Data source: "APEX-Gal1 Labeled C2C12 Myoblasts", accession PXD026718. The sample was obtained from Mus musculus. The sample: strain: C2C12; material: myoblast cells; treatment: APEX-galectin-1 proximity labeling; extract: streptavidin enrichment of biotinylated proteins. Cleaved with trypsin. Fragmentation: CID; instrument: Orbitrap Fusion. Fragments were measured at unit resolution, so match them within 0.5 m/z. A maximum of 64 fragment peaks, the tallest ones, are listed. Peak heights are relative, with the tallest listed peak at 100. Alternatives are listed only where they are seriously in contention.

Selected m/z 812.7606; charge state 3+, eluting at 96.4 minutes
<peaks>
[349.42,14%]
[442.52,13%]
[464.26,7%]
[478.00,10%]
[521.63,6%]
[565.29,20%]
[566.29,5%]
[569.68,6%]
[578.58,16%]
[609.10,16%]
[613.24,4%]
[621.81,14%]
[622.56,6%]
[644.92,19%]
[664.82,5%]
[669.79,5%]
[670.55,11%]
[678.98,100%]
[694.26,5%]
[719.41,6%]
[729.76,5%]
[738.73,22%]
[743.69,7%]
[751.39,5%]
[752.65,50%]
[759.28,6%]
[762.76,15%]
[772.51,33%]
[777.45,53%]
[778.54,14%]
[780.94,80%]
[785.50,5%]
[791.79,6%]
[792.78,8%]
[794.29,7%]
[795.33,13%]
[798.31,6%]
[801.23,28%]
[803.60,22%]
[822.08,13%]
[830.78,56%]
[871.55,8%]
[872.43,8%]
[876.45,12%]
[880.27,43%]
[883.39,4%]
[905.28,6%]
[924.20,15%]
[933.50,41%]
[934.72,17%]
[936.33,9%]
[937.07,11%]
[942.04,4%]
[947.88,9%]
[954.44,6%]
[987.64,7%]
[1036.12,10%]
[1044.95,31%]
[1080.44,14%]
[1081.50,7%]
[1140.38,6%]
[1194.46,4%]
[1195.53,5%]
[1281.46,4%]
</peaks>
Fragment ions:
ion	m/z
y(4)	464.26
y(5)	565.29
y(7)	777.45
y(8)	876.45
y(9)	933.50
b(6)^2	442.52
b(7)	954.44
b(7)^2	478.00
b(9)^2	578.58
b(10)^2	621.81
b(11)^2	678.98
b(12)^2	752.65
b(13)^2	780.94
b(14)^2	830.78
b(15)^2	880.27
b(18)^2	1044.95
y(5) M+1	566.29
y(7) M+1	778.54
Best candidate: [TMT6plex]-RPVTAEASNSNFGVVLTDSSR (0.99)
PTMs: a TMT 6/10/11-plex tag on the N-terminus; Molecular formula: C100[13C]4H171N30[15N]O36; Monoisotopic mass: 2435.2608 Da; Mass error: -0.3 ppm; Explained intensity: 56%; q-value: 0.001; Source protein: Cell adhesion molecule-related/down-regulated by oncogenes (Cdon, Q32MD9); Residues: 692-712; Neutral mass: 2435.260 Da; Stretches of unproven order: R1-E6, S8-N9, S19-R21